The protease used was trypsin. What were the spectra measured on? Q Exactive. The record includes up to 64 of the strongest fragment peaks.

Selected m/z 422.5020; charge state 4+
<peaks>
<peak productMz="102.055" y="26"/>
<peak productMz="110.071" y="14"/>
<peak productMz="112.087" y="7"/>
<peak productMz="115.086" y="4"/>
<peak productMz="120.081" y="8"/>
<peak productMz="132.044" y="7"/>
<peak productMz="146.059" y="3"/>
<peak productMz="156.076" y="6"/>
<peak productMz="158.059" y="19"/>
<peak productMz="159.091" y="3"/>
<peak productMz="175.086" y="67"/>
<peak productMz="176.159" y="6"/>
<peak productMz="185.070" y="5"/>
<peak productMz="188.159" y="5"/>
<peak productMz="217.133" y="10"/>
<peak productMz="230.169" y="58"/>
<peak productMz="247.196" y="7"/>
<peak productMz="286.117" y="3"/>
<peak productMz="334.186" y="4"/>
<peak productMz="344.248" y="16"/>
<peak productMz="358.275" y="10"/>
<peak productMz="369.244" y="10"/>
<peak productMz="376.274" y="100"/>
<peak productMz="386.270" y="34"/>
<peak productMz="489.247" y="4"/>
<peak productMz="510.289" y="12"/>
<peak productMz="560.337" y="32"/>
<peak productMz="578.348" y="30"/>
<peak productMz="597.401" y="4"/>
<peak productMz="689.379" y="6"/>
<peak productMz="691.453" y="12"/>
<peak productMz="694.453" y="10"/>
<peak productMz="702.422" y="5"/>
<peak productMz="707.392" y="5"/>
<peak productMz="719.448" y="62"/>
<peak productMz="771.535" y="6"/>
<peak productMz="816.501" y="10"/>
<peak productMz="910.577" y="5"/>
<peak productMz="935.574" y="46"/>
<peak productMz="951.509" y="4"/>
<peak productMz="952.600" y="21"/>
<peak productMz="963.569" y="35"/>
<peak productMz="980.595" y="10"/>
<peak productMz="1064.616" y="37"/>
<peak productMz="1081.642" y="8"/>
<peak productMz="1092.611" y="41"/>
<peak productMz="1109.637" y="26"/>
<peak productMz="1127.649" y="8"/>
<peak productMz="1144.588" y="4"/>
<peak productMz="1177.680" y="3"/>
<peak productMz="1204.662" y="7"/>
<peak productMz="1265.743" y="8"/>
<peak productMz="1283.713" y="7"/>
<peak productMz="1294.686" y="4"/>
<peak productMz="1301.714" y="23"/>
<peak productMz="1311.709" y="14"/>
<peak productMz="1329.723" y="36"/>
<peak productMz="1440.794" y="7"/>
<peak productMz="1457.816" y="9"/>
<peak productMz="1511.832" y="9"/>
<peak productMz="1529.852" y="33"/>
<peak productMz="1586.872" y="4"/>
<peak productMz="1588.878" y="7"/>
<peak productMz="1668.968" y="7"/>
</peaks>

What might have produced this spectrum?
1. (tmt)-RPPRPFEW(ox)K(tmt) | 90%

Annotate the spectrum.
- 102.055: E immonium
- 112.087: R-NH3 immonium
- 120.081: F immonium
- 159.091: W immonium
- 230.169: tag ion
- 358.275: a1
- 376.274: y1
- 386.270: b1
- 560.337: y2-H2O
- 578.348: y2
- 689.379: y3-H2O
- 707.392: y3
- 719.448: b4-NH3
- 816.501: b5-NH3
- 951.509: y5
- 952.600: a6
- 963.569: b6-NH3
- 980.595: b6
- 1081.642: a7
- 1092.611: b7-NH3
- 1109.637: b7
- 1204.662: y7
- 1283.713: y8-H2O
- 1294.686: b8-NH3
- 1301.714: y8
- 1311.709: b8

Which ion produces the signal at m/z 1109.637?
Peak m/z 1109.637 -> b7: the first 7 residues (RPPRPFE), charge 1+.

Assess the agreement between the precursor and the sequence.
Theoretical m/z 422.5016; mass error +1.0 ppm.